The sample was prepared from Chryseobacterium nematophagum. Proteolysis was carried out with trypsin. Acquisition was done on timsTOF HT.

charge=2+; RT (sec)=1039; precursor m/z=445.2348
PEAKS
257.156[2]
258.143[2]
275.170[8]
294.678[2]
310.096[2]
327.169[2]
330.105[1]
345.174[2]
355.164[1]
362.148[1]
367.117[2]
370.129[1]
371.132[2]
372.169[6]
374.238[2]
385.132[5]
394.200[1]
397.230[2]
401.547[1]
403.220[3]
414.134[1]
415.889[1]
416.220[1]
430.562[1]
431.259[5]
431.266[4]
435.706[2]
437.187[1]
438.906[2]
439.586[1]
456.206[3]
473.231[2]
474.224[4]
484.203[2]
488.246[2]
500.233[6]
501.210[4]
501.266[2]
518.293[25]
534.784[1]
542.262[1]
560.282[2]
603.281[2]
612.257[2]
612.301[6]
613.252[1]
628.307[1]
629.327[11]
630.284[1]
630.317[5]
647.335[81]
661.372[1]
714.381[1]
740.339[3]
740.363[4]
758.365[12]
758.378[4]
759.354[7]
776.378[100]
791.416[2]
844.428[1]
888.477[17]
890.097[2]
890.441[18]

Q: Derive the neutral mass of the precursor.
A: M = (m/z − 1.00728) × 2 = 888.455 Da.

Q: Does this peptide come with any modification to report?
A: Yes - deamidation on Q2.

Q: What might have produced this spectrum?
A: IQ(deam)ESGVQK
Chance of being right: 0.99
Also possible: -

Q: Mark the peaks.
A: y2+ (275.170) | y3+ (374.238) | y4+ (431.259) | y5+ (518.293) | y6+ (647.335) | y7+ (776.378) | b3+ (372.169) | y2-NH3+ (258.143) | y5-NH3+ (501.266) | y6-H2O+ (629.327) | y6-NH3+ (630.317) | y7-H2O+ (758.365) | y7-NH3+ (759.354)